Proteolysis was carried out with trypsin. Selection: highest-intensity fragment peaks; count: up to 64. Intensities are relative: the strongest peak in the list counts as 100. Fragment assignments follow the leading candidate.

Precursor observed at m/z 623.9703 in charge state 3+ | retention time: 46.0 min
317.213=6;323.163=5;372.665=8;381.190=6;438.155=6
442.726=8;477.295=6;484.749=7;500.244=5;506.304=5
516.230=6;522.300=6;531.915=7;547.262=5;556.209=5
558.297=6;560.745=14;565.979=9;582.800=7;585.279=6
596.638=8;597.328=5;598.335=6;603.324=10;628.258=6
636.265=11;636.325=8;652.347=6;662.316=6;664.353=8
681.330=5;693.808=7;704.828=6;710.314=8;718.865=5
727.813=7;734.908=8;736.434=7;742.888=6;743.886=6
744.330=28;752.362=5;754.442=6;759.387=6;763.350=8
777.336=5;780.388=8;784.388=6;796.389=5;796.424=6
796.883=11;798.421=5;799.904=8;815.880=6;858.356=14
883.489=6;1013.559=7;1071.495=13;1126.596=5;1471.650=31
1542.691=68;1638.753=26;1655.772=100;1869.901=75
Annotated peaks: 372.665 y6++, 516.230 y4, 603.324 b11-H2O++, 636.265 y10++, 727.813 y12-NH3++, 736.434 b7, 744.330 y6, 763.350 y13-NH3++, 858.356 y7, 1126.596 b10, 1471.650 y12, 1542.691 y13, 1638.753 y14-NH3, 1655.772 y14, 1869.901 precursor
Potential peptides:
* TIIASLHEFNPMM[+15.9949]GHR (0.65)
* TIIASLHEFNPM[+15.9949]MGHR (0.35)
Neutral mass: 1868.889 Da